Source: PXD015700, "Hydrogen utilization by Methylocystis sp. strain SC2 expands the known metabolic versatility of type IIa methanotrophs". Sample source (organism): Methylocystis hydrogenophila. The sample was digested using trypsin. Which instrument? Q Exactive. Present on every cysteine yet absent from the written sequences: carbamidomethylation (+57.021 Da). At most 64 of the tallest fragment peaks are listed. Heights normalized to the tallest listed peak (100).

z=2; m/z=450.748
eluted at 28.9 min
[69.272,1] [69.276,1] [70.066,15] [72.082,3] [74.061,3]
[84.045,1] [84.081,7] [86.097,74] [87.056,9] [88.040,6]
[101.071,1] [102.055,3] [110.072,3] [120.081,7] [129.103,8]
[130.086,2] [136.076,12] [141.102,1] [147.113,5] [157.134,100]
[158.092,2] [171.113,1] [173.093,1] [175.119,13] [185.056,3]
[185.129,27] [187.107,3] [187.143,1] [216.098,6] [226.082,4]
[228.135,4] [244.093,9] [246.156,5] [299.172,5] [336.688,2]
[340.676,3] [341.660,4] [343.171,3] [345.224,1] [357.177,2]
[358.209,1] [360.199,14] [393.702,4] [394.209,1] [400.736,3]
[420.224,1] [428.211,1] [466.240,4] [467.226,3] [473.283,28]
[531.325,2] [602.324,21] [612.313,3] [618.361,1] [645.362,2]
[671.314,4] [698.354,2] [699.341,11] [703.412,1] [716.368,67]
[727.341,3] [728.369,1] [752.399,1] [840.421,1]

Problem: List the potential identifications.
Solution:
  ALNELNAR (0.99)

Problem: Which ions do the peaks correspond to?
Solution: 175.119 is y1 | 246.156 is y2 | 360.199 is y3 | 473.283 is y4 | 602.324 is y5 | 716.368 is y6 | 185.129 is b2 | 299.172 is b3 | 428.211 is b4 | 158.092 is y1-NH3 | 343.171 is y3-NH3 | 698.354 is y6-H2O | 699.341 is y6-NH3 | 157.134 is a2 | 216.098 is int NE-CO | 226.082 is int NE-H2O | 228.135 is int LN | 244.093 is int NE | 357.177 is int LNE | 84.045 is imm E-H2O | 86.097 is imm L/I | 87.056 is imm N | 102.055 is imm E

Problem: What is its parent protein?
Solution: Glutamate synthase large subunit (gltB, A0ABX6ELV5, Methylocystis rosea), residues 1545 to 1552 (other genes whose proteins hold it: 1).

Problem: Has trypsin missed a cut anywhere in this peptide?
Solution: None.

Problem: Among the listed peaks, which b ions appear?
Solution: b2, b3 and b4.